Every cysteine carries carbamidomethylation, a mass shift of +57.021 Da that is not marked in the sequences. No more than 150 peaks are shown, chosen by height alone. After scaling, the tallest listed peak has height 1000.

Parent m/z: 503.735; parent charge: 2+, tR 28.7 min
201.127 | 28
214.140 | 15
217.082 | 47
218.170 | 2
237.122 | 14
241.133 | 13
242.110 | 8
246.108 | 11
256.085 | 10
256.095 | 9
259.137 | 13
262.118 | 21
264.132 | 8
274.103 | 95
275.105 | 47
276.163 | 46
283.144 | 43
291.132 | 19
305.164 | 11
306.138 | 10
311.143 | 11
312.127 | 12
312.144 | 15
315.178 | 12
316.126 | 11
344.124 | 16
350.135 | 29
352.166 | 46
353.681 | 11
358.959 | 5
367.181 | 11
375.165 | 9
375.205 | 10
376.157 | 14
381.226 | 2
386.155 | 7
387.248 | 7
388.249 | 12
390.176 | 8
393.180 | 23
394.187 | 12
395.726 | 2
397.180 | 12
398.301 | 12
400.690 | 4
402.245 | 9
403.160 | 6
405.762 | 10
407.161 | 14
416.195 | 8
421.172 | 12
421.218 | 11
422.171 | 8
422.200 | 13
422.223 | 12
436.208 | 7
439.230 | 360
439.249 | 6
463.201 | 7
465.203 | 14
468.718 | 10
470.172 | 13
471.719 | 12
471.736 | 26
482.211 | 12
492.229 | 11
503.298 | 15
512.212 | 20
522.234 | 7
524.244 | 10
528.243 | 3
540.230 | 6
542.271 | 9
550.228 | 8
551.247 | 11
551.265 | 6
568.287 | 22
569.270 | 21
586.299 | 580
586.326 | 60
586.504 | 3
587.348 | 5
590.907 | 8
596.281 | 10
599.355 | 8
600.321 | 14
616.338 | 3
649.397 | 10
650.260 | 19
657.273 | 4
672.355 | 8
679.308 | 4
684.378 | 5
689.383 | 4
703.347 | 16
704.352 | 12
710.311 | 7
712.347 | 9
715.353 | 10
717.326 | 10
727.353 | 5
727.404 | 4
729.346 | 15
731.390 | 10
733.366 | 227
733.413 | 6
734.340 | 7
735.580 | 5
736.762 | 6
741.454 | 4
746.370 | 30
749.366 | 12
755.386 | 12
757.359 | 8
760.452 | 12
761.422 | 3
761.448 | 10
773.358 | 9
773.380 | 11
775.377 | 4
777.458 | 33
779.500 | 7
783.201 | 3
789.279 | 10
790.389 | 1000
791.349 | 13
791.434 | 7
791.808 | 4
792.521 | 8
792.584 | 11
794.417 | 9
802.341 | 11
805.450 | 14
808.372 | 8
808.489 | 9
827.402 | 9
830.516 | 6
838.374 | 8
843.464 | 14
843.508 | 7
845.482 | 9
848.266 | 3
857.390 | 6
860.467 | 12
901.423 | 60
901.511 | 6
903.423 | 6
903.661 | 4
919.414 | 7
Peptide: SEGFFYTR
Assignment confidence: 99%
Modifications: none | Molecular formula: C47H63N11O14 | Theoretical neutral mass: 1005.4556 Da | Matched intensity: 65% | Cleavages seen: 5 of 7 | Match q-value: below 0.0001 | Source protein: PtrB, protease (ptrB, Q57EG6) | Location: 197-204 | Taxon: Brucella abortus | Residues the ladder does not order: S1-E2, T7-R8
Assignments: y6 (790.389), y4 (586.299), y3 (439.230), y5 (733.366), b3 (274.103), y7-H2O (901.423), b2 (217.082), y2 (276.163), internal-GFF (352.166), y4-H2O (568.287), y4-NH3 (569.270), y2-NH3 (259.137), y3-NH3 (422.200), b4 (421.172), y3-H2O (421.218), a3 (246.108), y5-H2O (715.353), y6-NH3 (773.358), b3-H2O (256.095), b5-H2O (550.228), b4-H2O (403.160)

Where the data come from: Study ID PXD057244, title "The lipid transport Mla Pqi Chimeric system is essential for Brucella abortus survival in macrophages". Species of origin: Brucella abortus. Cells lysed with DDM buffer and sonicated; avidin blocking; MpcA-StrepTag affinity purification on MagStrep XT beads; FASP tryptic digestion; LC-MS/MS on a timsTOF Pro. Recorded for this sample: material: cell lysate; extract: Strep-tag affinity pull-down of MpcA (MagStrep XT beads). The proteins underwent trypsin digestion. Instrument | timsTOF Pro.